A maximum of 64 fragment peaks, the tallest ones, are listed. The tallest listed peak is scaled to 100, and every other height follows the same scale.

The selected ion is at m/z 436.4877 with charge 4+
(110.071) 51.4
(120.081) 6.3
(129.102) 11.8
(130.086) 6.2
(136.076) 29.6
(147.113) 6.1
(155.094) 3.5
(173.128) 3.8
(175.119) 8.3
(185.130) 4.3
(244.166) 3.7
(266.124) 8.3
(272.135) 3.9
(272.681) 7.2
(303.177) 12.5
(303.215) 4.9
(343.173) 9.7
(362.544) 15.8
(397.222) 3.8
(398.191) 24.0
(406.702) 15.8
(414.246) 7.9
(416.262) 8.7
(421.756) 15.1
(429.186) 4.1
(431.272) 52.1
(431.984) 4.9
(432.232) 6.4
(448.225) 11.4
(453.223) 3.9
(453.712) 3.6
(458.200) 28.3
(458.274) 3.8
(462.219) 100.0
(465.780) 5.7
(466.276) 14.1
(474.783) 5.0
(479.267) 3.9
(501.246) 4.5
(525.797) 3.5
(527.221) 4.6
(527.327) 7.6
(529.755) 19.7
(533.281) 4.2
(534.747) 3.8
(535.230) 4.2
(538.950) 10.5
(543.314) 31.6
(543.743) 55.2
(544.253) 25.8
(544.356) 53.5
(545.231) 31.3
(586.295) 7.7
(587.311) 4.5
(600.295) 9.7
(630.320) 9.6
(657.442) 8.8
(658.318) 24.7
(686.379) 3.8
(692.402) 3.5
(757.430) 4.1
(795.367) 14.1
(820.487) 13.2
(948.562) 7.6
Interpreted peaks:
110.07,imm(H)
129.10,y1-H2O
130.09,y1-NH3
136.08,imm(Y)
147.11,y1
266.12,int(HQ)
272.14,b2
272.68,y4++
303.22,y2
343.17,b3
362.54,y8+++
398.19,b7++
414.25,y3-NH3
429.19,int(HQY)
431.27,y3
431.98,prec-H2O++++
432.23,prec-NH3++++
453.71,b8-NH3++
458.20,b4
462.22,b8++
466.28,y7-NH3++
474.78,y7++
527.22,b5-H2O
527.33,y4-NH3
534.75,b9-H2O++
543.31,y8++
544.36,y4
545.23,b5
600.30,b10++
630.32,a6
657.44,y5
658.32,b6
795.37,b7
948.56,y7
Top candidate: RDADSIHQYLLQRK (99%)
Formula: C75H123N25O23; Theoretical neutral mass: 1741.9224 Da; Mass error: -0.4 ppm; Intensity explained: 69%; From protein: Puromycin-sensitive aminopeptidase (Npepps, Q11011); Location: 901-914; Precursor neutral mass: 1741.922 Da

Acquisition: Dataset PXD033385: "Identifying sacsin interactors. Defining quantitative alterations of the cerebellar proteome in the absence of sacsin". Species in the dataset: Homo sapiens and Mus musculus. Sample conditions: strain: C57BL/6; material: cerebellum; genotype: Sacs knockout; extract: whole tissue lysate (8 M urea); method: Orbitrap Exploris 480. Proteins were subjected to digestion with trypsin. These are HCD spectra.